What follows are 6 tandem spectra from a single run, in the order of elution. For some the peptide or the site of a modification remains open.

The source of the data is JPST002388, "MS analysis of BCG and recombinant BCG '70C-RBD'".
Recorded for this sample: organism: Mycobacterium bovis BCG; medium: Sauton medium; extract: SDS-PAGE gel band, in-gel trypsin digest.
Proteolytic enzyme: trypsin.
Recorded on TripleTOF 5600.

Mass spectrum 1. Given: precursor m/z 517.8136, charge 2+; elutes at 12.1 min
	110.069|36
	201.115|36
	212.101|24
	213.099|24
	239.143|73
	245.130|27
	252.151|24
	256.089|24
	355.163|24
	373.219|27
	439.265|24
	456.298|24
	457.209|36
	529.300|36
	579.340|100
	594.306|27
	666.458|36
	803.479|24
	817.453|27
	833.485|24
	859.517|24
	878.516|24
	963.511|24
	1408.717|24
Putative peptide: SLVRPLHGR, probability 90%
Chemical formula: C45H79N17O11 | Calculated monoisotopic mass: 1033.6145 Da | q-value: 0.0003 | Observed mass: 1033.613 Da | Residues whose order the peaks leave open: S1-R4, P5-H7, G8-R9
Marked peaks:
ion	m/z
H immonium	110.069
b4-NH3	439.265
b4	456.298
y5	579.340
b7	803.479
y7-NH3	817.453

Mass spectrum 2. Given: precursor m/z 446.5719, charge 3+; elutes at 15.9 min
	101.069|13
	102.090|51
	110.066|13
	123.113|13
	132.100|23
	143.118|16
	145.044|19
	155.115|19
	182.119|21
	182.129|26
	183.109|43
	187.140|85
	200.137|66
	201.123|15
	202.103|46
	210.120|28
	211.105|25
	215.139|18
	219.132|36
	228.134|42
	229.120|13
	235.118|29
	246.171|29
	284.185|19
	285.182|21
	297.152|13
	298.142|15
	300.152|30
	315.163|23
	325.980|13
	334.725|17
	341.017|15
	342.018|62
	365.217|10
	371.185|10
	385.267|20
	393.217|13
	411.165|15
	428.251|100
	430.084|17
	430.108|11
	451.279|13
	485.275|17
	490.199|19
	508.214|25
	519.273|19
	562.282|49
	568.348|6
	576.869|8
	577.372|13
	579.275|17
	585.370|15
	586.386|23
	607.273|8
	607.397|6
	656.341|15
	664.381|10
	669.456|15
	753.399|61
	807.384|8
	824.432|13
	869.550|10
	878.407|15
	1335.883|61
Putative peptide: TIADLAPHSADVK, probability 90%
Chemical formula: C58H96N16O20 | Calculated monoisotopic mass: 1336.6987 Da | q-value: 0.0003 | Observed mass: 1336.694 Da | Residues whose order the peaks leave open: T1-I2, A3-L5, S9-K13
Marked peaks:
ion	m/z
a2	187.140
b2	215.139
y5	519.273
y11 2+	562.282
y6	656.341
b7-H2O	664.381
y7	753.399
y8-NH3	807.384
y8	824.432

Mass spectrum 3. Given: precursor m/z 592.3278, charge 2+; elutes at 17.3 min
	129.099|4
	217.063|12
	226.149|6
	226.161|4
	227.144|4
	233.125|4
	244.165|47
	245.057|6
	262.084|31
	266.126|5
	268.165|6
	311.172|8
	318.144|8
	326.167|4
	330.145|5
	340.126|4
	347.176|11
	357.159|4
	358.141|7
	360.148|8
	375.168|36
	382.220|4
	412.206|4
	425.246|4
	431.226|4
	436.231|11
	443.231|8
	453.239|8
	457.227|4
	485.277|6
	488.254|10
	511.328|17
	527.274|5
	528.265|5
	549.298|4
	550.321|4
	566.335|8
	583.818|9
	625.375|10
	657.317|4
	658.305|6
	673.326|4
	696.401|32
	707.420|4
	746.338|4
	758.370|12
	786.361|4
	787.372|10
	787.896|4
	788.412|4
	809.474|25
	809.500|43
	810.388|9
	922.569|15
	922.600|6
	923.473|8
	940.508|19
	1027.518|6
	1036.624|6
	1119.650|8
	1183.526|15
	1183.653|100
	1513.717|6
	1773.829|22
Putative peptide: M[Oxidation]NIIANPGIPK, probability 99%
Chemical formula: C52H90N14O15S | Calculated monoisotopic mass: 1182.6431 Da | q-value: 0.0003 | Observed mass: 1182.641 Da | Residues whose order the peaks leave open: P7-I9, P10-K11
Marked peaks:
ion	m/z
y1-H2O	129.099
y2-NH3	227.144
y2	244.165
b2-NH3	245.057
b2	262.084
internal PGI	268.165
b3-CH4SO	311.172
a3	347.176
b3-H2O	357.159
b3-NH3	358.141
b3	375.168
b4	488.254
y5	511.328
prec-NH3 2+	583.818
y6	625.375
b6	673.326
y7	696.401
y8	809.500
b8-NH3	810.388
y9	922.569
b9-NH3	923.473
b9	940.508
y10	1036.624
prec	1183.653

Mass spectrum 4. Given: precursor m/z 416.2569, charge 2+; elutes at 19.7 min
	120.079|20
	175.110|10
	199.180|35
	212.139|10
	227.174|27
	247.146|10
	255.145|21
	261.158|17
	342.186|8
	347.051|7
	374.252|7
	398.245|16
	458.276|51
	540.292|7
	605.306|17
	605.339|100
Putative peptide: LLFVSPR, probability 80%; else LIFVSPR, probability 10%
Observed mass: 830.499 Da
Marked peaks for the first candidate:
ion	m/z
F immonium	120.079
a2	199.180
b2	227.174
internal FV	247.146
y2-NH3	255.145
internal LF	261.158
y3-NH3	342.186
b3	374.252
y4	458.276
y5	605.339

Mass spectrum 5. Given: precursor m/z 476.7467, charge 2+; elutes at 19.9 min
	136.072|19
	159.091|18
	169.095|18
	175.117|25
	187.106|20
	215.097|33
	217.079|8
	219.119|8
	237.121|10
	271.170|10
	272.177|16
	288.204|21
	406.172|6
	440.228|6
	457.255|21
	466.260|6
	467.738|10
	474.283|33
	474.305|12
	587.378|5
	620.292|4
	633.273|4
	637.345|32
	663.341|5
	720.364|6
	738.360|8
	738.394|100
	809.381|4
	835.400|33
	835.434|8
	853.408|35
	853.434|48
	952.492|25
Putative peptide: VDTYWLR, probability 99%
Chemical formula: C45H65N11O12 | Calculated monoisotopic mass: 951.4814 Da | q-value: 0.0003 | Observed mass: 951.479 Da | Residues whose order the peaks leave open: none
Marked peaks:
ion	m/z
W immonium	159.091
y1	175.117
a2	187.106
b2	215.097
internal DT	217.079
y2-NH3	271.170
y2	288.204
y3-NH3	457.255
prec-H2O 2+	467.738
y3	474.283
y4	637.345
y5	738.394
y6-H2O	835.400
y6	853.408
prec	952.492

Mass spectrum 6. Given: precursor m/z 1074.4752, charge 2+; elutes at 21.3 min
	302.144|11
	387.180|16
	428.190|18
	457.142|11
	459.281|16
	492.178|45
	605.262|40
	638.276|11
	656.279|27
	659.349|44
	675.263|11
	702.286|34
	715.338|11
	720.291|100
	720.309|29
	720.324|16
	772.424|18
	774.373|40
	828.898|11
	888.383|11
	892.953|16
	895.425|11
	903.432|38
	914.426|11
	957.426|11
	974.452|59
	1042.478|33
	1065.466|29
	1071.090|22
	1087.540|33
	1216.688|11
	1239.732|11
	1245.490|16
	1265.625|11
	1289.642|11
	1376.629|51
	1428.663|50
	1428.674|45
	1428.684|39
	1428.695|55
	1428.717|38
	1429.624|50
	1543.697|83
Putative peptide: M[Oxidation]ASGELDPDELAEDEANGLR, probability 90%
Chemical formula: C86H138N24O38S | Calculated monoisotopic mass: 2146.9325 Da | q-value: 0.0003 | Observed mass: 2146.936 Da | Residues whose order the peaks leave open: M1-E5, P8-E10, E15-R20
Marked peaks:
ion	m/z
b5	492.178
b6	605.262
y6	659.349
b7-H2O	702.286
b7	720.291
y7	774.373
y15 2+	828.898
y8	903.432
y9-NH3	957.426
y9	974.452
prec-CH4SO 2+	1042.478
prec-H2O 2+	1065.466
y10	1087.540
y13	1428.663
y14	1543.697